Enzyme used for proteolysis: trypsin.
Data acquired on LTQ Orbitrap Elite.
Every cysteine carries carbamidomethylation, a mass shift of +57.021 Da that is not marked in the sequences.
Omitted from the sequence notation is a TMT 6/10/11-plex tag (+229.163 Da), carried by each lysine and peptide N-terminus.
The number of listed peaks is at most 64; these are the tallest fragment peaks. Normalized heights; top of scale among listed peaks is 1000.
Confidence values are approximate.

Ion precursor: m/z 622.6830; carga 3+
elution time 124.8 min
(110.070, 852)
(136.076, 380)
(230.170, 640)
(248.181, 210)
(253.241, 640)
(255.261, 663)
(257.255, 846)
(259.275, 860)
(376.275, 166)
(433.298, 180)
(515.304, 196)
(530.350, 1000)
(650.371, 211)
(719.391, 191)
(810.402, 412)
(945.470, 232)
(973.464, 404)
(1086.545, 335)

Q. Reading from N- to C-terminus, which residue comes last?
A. The residue is lysine (K).

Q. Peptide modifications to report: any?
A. No modification to report.

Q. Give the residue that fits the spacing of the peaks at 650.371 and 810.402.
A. The match is cysteine (C) with carbamidomethylation: gap 160.031, residue mass 160.031.

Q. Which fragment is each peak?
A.
y1 376.275
y2 433.298
y3 530.350
b4 650.371
b5 810.402
b6 973.464
b7 1086.545
a6 945.470
imm(H) 110.070
imm(Y) 136.076
intact tag 230.170

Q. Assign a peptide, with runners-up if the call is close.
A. SLYGCYLLHPGK, probability 99%

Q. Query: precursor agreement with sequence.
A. Error -0.2 ppm vs. calculated m/z 622.6831.

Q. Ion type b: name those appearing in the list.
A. b4, b5, b6 and b7.